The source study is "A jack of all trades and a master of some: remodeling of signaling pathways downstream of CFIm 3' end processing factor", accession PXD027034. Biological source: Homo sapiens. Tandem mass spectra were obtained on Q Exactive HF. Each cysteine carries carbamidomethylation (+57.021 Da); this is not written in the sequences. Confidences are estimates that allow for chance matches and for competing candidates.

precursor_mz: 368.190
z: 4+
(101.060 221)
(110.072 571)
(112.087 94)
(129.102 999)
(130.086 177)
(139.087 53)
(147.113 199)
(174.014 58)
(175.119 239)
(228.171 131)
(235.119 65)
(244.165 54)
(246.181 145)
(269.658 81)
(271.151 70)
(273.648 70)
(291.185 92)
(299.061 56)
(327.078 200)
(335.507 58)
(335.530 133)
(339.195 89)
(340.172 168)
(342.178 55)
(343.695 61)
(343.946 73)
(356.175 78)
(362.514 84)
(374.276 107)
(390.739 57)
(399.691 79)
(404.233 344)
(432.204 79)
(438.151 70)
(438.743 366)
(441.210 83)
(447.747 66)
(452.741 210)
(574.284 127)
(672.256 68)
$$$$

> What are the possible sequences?
#1 NRS[+79.9663]PHHSTVKVK: 98%

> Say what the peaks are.
mz,ion
110.072,imm. H
112.087,imm. R-NH3
129.102,y1-H2O
130.086,y1-NH3
147.113,y1
228.171,y2-H2O
246.181,y2
271.151,b2
340.172,b3-H3PO4
343.695,precursor-H3PO4++++
343.946,precursor-H3PO4++++ M+1
356.175,b6-H3PO4++
374.276,y3
390.739,y7-H2O++
399.691,b7-H3PO4++
438.151,b3
574.284,b5-H3PO4
672.256,b5

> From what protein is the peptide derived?
Smad nuclear-interacting protein 1 (SNIP1, Q8TAD8), residues 97 to 108.

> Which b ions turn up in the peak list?
b2, b3 and b5.

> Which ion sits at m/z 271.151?
m/z 271.151 is assigned as b2, that is, the first 2 residues (NR), charge 1+.